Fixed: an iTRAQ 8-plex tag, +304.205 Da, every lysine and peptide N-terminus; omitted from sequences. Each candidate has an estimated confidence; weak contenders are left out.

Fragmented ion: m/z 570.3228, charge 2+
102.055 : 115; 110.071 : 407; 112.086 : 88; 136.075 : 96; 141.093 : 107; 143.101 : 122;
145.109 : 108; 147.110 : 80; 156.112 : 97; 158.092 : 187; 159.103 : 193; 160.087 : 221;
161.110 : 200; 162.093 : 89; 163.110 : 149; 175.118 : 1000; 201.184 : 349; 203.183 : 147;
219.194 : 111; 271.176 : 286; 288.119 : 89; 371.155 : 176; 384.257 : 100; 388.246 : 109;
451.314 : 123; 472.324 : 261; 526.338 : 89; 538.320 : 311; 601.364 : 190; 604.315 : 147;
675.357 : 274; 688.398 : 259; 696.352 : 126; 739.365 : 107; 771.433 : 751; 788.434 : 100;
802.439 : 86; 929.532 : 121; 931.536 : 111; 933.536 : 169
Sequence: M(ox)SEALIR
How sure: 99%
Mods: oxidation on M1
Formula: C41[13C]7H86N13[15N]O15S
Bonds covered: 5 of 6
Protein match: Elongation factor G, mitochondrial (PHATRDRAFT_11189, B7FVU7)
Protein's organism: Phaeodactylum tricornutum
Precursor neutral mass: 1138.631 Da
Order taken from the database: none
Labelled peaks: 102.055 (E immonium) | 112.086 (R-NH3 immonium) | 158.092 (y1-NH3) | 175.118 (y1) | 271.176 (y2-NH3) | 288.119 (SEA internal) | 384.257 (y3-NH3) | 472.324 (y4) | 538.320 (prec-CH4SO++) | 601.364 (y5) | 675.357 (b4-CH4SO) | 688.398 (y6) | 739.365 (b4)

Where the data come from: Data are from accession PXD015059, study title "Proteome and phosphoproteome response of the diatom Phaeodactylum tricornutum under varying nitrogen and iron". The analysed material came from Phaeodactylum tricornutum. Sample conditions: material: cells. The digestion used trypsin. Acquired on LTQ Orbitrap Velos.